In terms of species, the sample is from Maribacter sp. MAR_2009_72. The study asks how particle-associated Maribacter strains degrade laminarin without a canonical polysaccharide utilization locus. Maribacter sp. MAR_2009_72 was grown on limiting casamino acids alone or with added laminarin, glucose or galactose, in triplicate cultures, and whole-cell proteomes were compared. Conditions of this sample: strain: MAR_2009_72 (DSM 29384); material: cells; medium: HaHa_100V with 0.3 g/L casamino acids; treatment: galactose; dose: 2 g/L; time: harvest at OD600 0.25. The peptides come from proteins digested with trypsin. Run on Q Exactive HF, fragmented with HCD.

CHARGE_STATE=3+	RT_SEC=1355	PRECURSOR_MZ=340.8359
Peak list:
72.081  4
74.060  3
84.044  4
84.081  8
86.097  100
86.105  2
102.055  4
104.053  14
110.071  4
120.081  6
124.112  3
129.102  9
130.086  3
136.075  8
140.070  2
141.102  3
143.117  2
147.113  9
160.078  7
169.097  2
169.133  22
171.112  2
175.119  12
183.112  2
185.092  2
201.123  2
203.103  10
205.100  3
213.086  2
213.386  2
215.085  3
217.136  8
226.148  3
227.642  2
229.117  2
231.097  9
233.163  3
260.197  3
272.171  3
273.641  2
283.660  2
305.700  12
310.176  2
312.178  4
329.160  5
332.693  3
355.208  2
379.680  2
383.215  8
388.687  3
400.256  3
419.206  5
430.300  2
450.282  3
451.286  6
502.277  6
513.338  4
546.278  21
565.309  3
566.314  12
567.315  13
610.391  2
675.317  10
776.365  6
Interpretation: LMTEYAHR
Conf.: 0.99
Elemental formula: C44H69N13O13S
Residues the ladder does not order: L1-M2
Peaks accounted for:
74.060 T immonium
84.044 E-H2O immonium
86.097 L/I immonium
102.055 E immonium
104.053 M immonium
110.071 H immonium
136.075 Y immonium
175.119 y1
203.103 internal TE-CO
213.086 internal TE-H2O
217.136 a2
231.097 internal TE
273.641 y4^2+
312.178 y2
329.160 y5-H2O^2+
379.680 y6-H2O^2+
383.215 y3
388.687 y6^2+
546.278 y4
675.317 y5
776.365 y6